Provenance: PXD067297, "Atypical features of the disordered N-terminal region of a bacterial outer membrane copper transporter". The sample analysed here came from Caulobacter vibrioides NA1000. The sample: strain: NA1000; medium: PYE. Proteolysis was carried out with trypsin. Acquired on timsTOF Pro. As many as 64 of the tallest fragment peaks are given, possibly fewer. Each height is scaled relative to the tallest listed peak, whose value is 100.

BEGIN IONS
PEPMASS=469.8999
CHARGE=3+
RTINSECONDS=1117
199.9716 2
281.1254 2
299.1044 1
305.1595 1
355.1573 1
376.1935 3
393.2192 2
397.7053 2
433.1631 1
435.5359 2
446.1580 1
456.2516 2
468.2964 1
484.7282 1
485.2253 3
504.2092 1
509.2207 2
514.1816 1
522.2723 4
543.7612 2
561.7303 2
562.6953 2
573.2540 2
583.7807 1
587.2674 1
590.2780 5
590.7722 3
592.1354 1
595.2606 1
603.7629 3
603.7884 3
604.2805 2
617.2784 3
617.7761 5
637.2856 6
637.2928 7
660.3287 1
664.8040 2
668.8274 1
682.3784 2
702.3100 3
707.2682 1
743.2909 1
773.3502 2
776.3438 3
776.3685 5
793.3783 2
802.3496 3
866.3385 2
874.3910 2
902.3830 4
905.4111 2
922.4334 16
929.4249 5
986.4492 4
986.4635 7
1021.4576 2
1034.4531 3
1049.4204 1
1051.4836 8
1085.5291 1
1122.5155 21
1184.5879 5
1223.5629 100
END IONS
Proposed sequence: AITAEERDEAFR (0.99)
Formula: C59H94N18O22
Calculated mass: 1406.6790 Da
Matched intensity: 62%
Protein match: Multimodular transpeptidase-transglycosylase PbpX (pbpX, A0A0H3C6C5)
Position in protein: 249-260
Organism: Caulobacter vibrioides
Interpreted peaks: 305.1595 is y2-NH3; 376.1935 is y3-NH3; 393.2192 is y3; 522.2723 is y4; 543.7612 is b10++; 603.7629 is y10-NH3++; 637.2928 is y5; 668.8274 is y11++; 776.3685 is y6-NH3; 905.4111 is y7-NH3; 922.4334 is y7; 1034.4531 is y8-NH3; 1051.4836 is y8; 1122.5155 is y9; 1223.5629 is y10